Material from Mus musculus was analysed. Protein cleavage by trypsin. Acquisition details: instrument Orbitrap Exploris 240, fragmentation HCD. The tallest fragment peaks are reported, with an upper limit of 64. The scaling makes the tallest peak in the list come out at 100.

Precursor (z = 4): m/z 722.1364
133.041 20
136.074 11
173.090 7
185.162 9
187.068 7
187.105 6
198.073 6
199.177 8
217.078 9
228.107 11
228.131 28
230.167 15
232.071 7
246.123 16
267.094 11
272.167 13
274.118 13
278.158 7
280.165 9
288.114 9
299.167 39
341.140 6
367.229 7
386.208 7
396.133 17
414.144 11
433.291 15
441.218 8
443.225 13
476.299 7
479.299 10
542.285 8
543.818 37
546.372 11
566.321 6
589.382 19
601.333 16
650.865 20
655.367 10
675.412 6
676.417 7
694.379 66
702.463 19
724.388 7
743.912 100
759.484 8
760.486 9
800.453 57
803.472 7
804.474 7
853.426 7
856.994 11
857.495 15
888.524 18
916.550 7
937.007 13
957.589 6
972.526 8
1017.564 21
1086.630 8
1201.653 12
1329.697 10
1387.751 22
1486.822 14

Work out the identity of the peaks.
272.167 y2, 386.208 y3, 957.589 y6, 479.299 y6++, 1086.630 y7, 543.818 y7++, 1201.653 y8, 601.333 y8++, 650.865 y9++, 1387.751 y10, 694.379 y10++, 1486.822 y11, 743.912 y11++, 800.453 y12++, 856.994 y13++, 937.007 y14++, 972.526 y15++, 1329.697 y23++, 228.131 b2, 299.167 b3, 655.367 b7, 566.321 b6-H2O, 724.388 b8-H2O, 853.426 b9-H2O, 173.090 int TA, 187.105 int VS, 217.078 int SE, 232.071 int AC(cam), 246.123 int C(cam)L-CO, 274.118 int C(cam)L, 288.114 int ASE, 133.041 imm(C(cam)), 230.167 whole tag, 857.495 y13++ isotope

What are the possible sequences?
#1 INALTAASEAAC(cam)LIVSVDETIK(tmt)NPR, almost certain